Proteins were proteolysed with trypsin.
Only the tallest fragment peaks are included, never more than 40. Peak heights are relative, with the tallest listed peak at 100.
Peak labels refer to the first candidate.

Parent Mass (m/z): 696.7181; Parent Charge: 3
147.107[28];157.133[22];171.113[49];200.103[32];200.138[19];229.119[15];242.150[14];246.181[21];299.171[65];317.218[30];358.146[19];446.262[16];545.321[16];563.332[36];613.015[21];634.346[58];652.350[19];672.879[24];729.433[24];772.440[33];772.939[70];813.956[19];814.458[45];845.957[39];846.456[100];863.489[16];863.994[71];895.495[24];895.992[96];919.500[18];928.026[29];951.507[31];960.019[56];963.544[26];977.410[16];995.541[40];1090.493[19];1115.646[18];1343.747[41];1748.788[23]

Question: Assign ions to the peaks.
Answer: 246.181 -> y2 +VK, 317.218 -> y3 +A, 446.262 -> y4 +E, 545.321 -> y5 +V, 1115.646 -> y10, 1343.747 -> y12 +LD, 772.440 -> y14^2 +SL, 845.957 -> y15^2 +M(+15.99), 895.495 -> y16^2 +V, 171.113 -> b2 +VA, 299.171 -> b3 +Q, 813.956 -> y15-CH4SO^2, 863.489 -> y16-CH4SO^2

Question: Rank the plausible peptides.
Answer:
#1 VAQVM(+15.99)SLLDRETALVEAVK - 99%

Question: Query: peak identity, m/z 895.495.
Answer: The ion y16^2 accounts for m/z 895.495: the last 16 residues (VMSLLDRETALVEAVK), charge 2+.